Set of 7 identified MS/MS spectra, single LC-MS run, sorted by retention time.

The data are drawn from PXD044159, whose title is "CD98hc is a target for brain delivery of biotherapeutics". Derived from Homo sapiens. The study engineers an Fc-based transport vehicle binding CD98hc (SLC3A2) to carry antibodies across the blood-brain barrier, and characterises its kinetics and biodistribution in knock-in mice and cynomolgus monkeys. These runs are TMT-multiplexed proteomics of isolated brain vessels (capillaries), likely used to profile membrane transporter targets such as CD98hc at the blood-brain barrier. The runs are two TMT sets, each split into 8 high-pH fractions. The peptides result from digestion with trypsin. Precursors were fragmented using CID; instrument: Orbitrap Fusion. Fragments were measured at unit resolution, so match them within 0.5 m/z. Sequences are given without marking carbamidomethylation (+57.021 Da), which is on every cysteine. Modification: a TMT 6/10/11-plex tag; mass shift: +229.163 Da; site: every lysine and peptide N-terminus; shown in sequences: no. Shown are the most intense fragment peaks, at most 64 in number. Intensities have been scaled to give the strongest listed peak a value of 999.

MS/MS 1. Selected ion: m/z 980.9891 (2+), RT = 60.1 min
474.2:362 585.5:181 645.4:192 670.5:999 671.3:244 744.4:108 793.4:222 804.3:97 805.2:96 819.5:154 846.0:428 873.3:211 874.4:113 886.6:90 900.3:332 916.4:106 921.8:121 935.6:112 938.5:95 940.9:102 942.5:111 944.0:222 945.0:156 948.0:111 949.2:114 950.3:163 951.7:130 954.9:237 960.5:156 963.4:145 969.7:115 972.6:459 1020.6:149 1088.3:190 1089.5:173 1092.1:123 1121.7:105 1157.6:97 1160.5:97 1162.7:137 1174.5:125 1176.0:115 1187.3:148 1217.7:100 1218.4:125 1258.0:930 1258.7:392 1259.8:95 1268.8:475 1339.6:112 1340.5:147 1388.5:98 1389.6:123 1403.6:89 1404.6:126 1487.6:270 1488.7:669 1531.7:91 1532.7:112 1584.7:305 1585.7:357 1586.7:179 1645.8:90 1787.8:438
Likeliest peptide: SIGASVEFHCAVPSDR (secure)
Mods: only the fixed ones; Precursor mass error: -2.0 ppm; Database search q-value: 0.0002; From protein: Basement membrane-specific heparan sulfate proteoglycan core protein (HSPG2, P98160)
Ions assigned:
474.2	y4
645.4	b5
744.4	b6
804.3	y7
873.3	b7
874.4	b7 13C
1020.6	b8
1088.3	y9
1157.6	b9
1388.5	b11
1403.6	y12
1487.6	b12
1531.7	y14
1584.7	b13
1585.7	b13 13C

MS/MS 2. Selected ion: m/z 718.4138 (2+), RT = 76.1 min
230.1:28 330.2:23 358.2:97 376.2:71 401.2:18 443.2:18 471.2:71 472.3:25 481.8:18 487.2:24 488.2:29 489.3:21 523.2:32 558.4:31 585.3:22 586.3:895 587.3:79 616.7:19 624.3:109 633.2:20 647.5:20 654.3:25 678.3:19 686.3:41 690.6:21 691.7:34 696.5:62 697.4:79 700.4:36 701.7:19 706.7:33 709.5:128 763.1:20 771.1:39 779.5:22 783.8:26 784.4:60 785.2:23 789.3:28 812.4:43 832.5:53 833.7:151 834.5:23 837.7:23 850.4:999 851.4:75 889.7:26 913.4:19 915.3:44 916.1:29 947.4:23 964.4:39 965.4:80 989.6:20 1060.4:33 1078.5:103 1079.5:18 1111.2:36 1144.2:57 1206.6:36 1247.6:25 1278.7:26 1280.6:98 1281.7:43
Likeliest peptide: QIDPETFK (secure)
Mods: only the fixed ones; Precursor mass error: +0.4 ppm; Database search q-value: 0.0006; From protein: DENN domain-containing protein 3 (DENND3, A2RUS2)
Ions assigned:
330.2	a1
358.2	b1
376.2	y1
471.2	b2
472.3	b2 13C
523.2	y2
586.3	b3
587.3	b3 13C
624.3	y3
709.5	parent-H2O++
784.4	a5
812.4	b5
832.5	y5-H2O
850.4	y5
851.4	y5 13C
913.4	b6
947.4	y6-H2O
965.4	y6
1060.4	b7
1078.5	y7
1079.5	y7 13C

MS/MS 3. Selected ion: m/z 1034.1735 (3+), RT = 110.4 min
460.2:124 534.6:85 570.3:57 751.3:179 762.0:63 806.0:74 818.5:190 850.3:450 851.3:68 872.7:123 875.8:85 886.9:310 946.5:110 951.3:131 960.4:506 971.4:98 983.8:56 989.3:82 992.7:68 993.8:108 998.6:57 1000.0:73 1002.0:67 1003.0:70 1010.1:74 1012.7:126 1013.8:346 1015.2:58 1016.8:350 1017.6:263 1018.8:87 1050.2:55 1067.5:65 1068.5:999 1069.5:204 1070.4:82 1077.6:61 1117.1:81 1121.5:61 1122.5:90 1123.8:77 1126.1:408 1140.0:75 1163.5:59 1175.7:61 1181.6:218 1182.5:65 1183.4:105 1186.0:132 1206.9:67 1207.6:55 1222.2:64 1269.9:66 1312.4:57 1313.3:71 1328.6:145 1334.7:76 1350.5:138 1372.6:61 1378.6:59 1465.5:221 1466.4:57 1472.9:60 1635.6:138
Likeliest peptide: DDQYVPQCDDLGHFIPLQCHGK (secure)
Mods: only the fixed ones; Precursor mass error: +1.2 ppm; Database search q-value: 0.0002; From protein: Nidogen-2 (NID2, Q14112)
Ions assigned:
460.2	b2
534.6	y7++
570.3	y3
751.3	b4
762.0	y11++
818.5	y12++ or b12++
850.3	b5
851.3	b5 13C
875.8	y13++
886.9	b13++
951.3	b14-H2O++
960.4	b14++
971.4	y6
1013.8	y15++
1016.8	b15++
1068.5	y7
1069.5	y7 13C
1077.6	y16++
1117.1	y17-H2O++
1122.5	b17++
1126.1	y17++
1163.5	y8-H2O
1175.7	y18++
1181.6	y8
1182.5	y8 13C
1186.0	b18++
1328.6	y9
1334.7	b20++
1350.5	b9
1378.6	y21++
1465.5	b10
1466.4	b10 13C
1635.6	b12

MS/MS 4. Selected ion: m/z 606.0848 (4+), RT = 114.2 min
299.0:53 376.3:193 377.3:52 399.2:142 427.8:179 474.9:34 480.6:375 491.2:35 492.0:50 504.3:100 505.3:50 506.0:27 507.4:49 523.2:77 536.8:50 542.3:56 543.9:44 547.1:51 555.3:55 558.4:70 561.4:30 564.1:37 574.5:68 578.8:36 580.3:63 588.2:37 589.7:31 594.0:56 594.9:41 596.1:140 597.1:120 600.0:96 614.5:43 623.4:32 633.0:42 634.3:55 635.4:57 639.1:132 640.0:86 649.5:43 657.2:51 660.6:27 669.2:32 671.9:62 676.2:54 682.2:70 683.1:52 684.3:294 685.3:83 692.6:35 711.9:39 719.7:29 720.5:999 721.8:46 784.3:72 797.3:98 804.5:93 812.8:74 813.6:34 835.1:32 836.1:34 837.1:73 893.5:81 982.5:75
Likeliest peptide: EPVELGQPNTLICHIDK (secure)
Mods: only the fixed ones; Precursor mass error: -1.6 ppm; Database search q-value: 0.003; From protein: HLA class II histocompatibility antigen, DP alpha 1 chain (HLA-DPA1, P20036)
Ions assigned:
376.3	y1
377.3	y1 13C
399.2	b5++
427.8	b6++
480.6	y10+++
491.2	y2
555.3	b3
639.1	b10-H2O++
671.9	y9++
684.3	b4
685.3	b4 13C
720.5	y10++
797.3	b5
982.5	b7

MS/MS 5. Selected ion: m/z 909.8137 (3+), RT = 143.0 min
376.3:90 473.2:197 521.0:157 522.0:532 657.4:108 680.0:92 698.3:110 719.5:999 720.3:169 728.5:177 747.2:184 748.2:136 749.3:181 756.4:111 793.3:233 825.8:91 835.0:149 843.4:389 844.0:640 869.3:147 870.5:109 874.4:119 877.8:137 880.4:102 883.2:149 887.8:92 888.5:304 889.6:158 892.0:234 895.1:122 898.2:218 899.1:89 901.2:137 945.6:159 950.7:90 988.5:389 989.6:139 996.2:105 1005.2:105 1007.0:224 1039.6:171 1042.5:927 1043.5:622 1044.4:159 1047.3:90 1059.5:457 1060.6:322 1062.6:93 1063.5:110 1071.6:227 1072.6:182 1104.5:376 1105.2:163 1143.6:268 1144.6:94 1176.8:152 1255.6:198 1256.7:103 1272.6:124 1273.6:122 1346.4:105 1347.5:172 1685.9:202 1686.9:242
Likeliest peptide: LAECVSVAPVTVETPPEPGATAFR (probable)
Mods: only the fixed ones; Precursor mass error: +1.5 ppm; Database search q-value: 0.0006; From protein: Docking protein 1 (DOK1, Q99704)
Ions assigned:
473.2	y9++
522.0	y10++
719.5	y7
720.3	y7 13C
793.3	b13++
843.4	b14++
883.2	b15-H2O++
892.0	b15++
945.6	y9
988.5	b7
989.6	b7 13C
996.2	b17-H2O++
1005.2	b17++
1042.5	y10
1043.5	y10 13C
1059.5	b8
1060.6	b8 13C
1143.6	y11
1144.6	y11 13C
1255.6	b10
1256.7	b10 13C
1272.6	y12
1273.6	y12 13C
1685.9	b14
1686.9	b14 13C

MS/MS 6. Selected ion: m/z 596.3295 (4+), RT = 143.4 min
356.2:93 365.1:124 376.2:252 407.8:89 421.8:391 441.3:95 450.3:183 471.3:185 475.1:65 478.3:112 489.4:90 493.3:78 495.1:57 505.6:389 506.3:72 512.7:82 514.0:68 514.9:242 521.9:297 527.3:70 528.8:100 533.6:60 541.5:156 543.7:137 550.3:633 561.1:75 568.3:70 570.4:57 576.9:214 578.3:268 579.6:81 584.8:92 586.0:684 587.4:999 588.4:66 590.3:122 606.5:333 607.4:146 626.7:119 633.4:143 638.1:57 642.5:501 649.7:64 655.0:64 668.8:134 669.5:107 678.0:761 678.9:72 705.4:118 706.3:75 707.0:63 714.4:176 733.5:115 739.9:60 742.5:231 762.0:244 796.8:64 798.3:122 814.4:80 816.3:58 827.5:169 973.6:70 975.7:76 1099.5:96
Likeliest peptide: GALPDDTEALQSLIDTHK (secure)
Mods: only the fixed ones; Precursor mass error: +1.9 ppm; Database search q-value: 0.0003; From protein: Microtubule-actin cross-linking factor 1, isoforms 6/7 (MACF1, O94854)
Ions assigned:
376.2	y1
421.8	y5++
471.3	b3
478.3	y6++
521.9	y7++
541.5	b9-H2O++
550.3	b9++
568.3	b4
586.0	y8++
606.5	b10++
642.5	y9++
678.0	y10++
705.4	b12-H2O++
714.4	b12++
742.5	y11++
762.0	b13-H2O++
798.3	b6
827.5	b14++
1099.5	b9

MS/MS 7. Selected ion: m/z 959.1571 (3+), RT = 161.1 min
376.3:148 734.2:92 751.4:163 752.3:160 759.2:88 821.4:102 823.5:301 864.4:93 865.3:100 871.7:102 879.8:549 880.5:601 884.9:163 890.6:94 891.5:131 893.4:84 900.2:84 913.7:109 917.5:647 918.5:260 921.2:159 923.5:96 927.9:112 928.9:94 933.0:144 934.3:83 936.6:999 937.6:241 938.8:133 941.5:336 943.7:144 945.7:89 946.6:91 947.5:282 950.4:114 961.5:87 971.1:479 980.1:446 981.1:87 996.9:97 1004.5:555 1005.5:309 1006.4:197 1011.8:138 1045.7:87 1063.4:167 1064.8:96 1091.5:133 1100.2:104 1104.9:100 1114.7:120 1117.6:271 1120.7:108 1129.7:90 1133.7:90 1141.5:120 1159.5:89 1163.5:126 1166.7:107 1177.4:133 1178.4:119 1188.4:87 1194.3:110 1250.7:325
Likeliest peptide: FPEDHTAESICELLSPTDDLK (probable)
Mods: only the fixed ones; Precursor mass error: +4.6 ppm; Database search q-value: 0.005; From protein: Reversion-inducing cysteine-rich protein with Kazal motifs (RECK, O95980)
Ions assigned:
376.3	y1
759.2	b11++
823.5	b12++
879.8	b13++
917.5	y6
918.5	y6 13C
936.6	b14++
971.1	b15-H2O++
980.1	b15++
1004.5	y7
1005.5	y7 13C
1117.6	y8
1194.3	b19++